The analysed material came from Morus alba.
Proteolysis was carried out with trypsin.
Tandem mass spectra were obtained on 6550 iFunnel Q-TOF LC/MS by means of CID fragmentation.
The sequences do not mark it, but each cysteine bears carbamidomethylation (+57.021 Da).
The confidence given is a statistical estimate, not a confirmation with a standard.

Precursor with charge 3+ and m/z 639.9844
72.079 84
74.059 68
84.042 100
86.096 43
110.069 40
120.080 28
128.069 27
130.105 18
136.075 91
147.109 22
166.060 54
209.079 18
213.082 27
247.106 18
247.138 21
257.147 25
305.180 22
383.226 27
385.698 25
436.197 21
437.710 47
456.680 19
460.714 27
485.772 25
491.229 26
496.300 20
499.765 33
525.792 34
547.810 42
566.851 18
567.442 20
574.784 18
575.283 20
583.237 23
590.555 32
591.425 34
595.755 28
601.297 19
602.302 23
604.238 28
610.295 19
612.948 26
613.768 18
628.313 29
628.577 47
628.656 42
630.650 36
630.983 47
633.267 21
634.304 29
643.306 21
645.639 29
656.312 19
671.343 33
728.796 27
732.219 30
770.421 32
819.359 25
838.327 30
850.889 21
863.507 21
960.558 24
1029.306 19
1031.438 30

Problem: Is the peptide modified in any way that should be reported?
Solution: Yes. On the peptide: formylation on the N-terminus.

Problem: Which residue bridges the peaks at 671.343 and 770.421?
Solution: The spacing of 99.078 matches valine (V), whose residue mass is 99.068.

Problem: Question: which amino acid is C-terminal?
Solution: K = lysine.

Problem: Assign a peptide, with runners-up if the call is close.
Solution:
#1 (+27.99)-HIETFYTEVVATHGSAK: probable

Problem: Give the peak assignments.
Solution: 84.042 imm(E-H2O) | 136.075 imm(Y) | 72.079 imm(V) | 74.059 y1(2+) | 166.060 b1 | 86.096 imm(L/I) | 110.069 imm(H) | 499.765 y10(2+) | 671.343 y7 | 770.421 y8 | 1031.438 b8-H2O | 634.304 precursor-NH3(3+) | 120.080 imm(F) | 460.714 b7(2+) | 491.229 b4-H2O | 819.359 b6 | 305.180 y3 | 147.109 y1 | 850.889 b15(2+) | 656.312 b5

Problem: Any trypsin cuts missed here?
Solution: None.

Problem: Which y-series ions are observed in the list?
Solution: y1, y3, y7, y8 and y10.

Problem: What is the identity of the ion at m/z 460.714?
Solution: m/z 460.714 is assigned as b7(2+), that is, the first 7 residues (HIETFYT), charge 2+.

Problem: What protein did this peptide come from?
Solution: Pectin acetylesterase (L484_021346, W9SIN9, Morus notabilis), residues 205 to 221.